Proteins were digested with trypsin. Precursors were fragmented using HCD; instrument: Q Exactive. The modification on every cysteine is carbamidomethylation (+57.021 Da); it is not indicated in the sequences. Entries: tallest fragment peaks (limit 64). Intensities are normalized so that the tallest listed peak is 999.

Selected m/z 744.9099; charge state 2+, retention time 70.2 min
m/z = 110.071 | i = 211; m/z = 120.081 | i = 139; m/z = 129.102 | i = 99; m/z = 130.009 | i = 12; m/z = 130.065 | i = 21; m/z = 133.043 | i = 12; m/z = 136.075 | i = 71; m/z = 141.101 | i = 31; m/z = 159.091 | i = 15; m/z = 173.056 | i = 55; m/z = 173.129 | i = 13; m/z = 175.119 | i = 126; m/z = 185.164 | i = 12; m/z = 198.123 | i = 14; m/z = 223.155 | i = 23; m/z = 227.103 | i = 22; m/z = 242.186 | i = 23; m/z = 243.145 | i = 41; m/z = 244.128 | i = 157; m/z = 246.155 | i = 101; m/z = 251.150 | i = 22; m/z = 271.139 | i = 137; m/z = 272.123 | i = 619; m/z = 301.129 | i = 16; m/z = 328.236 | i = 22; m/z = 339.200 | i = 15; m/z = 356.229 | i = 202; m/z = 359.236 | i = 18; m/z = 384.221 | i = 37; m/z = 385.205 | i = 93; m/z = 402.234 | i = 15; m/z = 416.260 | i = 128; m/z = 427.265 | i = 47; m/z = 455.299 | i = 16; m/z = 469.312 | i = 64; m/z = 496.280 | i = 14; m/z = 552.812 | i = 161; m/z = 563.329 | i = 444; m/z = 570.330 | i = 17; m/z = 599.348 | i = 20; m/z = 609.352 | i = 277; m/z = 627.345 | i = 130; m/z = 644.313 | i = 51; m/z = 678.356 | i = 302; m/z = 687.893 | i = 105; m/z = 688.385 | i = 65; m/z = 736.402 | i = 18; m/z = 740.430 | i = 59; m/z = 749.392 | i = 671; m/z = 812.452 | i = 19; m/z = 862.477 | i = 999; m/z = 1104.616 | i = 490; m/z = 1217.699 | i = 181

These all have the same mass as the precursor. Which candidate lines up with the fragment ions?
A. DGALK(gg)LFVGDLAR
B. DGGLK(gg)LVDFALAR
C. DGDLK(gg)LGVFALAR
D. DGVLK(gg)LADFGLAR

Candidate D: DGVLK(gg)LADFGLAR. Matched b and y ions by option: 4 for A, 4 for B, 4 for C and 17 for D.

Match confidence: high, 99%
Annotated peaks: 120.081 is F immonium, 173.056 is b2, 175.119 is y1, 244.128 is a3, 246.155 is y2, 272.123 is b3, 328.236 is int. LK(gg)-CO, 356.229 is int. LK(gg), 359.236 is y3, 385.205 is b4, 416.260 is y4, 427.265 is int. K(gg)LA, 455.299 is int. VLK(gg), 469.312 is int. LK(gg)L, 552.812 is y9^2, 563.329 is y5, 599.348 is a5, 609.352 is y10^2, 627.345 is b5, 678.356 is y6, 736.402 is prec-NH3^2, 740.430 is b6, 749.392 is y7, 862.477 is y8, 1104.616 is y9, 1217.699 is y10